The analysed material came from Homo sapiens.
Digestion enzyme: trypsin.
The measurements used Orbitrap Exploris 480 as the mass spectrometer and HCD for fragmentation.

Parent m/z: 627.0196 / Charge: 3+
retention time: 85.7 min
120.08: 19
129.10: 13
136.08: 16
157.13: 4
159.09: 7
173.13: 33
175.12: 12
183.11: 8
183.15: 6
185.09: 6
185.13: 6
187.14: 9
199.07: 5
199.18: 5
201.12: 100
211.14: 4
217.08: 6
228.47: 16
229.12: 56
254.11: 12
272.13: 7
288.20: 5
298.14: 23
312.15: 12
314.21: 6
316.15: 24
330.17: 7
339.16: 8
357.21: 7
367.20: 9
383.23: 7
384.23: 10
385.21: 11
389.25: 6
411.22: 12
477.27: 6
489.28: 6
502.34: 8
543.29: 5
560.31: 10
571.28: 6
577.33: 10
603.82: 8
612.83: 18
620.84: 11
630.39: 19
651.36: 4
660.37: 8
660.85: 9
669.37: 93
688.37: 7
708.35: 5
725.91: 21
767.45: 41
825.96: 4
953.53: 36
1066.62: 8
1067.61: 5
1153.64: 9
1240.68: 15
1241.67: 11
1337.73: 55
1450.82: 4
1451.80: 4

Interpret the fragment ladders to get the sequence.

A neutral mass of 1878.037 Da follows from the precursor at m/z 627.0196 with charge 3+.

y ions: C-terminus first, starting mass water plus a proton (19.018):
y2 288.20: +269.18 = a gap consistent with L/I + R
y3 389.25: +101.05 = T
y4 502.34: +113.09 = L/I
y5 630.39: +128.05 = Q
y6 767.45: +137.06 = H
y7 953.53: +186.08 = W
y8 1066.62: +113.09 = L/I
y9 1153.64: +87.02 = S
y10 1240.68: +87.04 = S
y11 1337.73: +97.05 = P
y12 1450.82: +113.09 = L/I
Final y -> MH+: 428.22 = unidentified residues

Starting from a proton (1.007), the b series reads from the N-terminus:
b2 229.12: +228.11 = a gap consistent with D + L/I, or E + V, or M + P
b3 316.15: +87.03 = S

Across the two ladders, b 316.15 to the complement of y 1450.82: 113.08 = L/I

Together the steps give <gap 228.11>SLLPSSLWHQLT<gap 269.18>, with each open stretch written as its mass. I and L are not distinguished.

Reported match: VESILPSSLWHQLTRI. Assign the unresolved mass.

228.11 Da is VE, whose residues add up to 228.111.
269.18 Da is RI, whose residues add up to 269.185.
The whole peptide comes to 1878.036 Da, against 1878.037 measured.

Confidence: 0.99
Peaks accounted for: 159.09 = imm(W), 183.15 = int(LP-CO), 185.09 = int(PS), 199.07 = int(ES-H2O), 201.12 = a2+, 211.14 = int(LP), 217.08 = int(ES), 229.12 = b2+, 254.11 = int(PSS-H2O), 272.13 = int(PSS), 288.20 = y2+, 298.14 = b3-H2O+, 312.15 = int(ESI-H2O), 314.21 = int(SIL), 316.15 = b3+, 330.17 = int(ESI), 384.23 = y6++, 385.21 = int(LPSS), 389.25 = y3+, 411.22 = b4-H2O+, 477.27 = y7++, 502.34 = y4+, 571.28 = int(PSSLW), 577.33 = y9++, 620.84 = y10++, 630.39 = y5+, 660.85 = y11-NH3++, 669.37 = y11++, 708.35 = int(PSSLWH), 725.91 = y12++, 767.45 = y6+, 825.96 = y14++, 953.53 = y7+, 1066.62 = y8+, 1153.64 = y9+, 1240.68 = y10+, 1337.73 = y11+, 1450.82 = y12+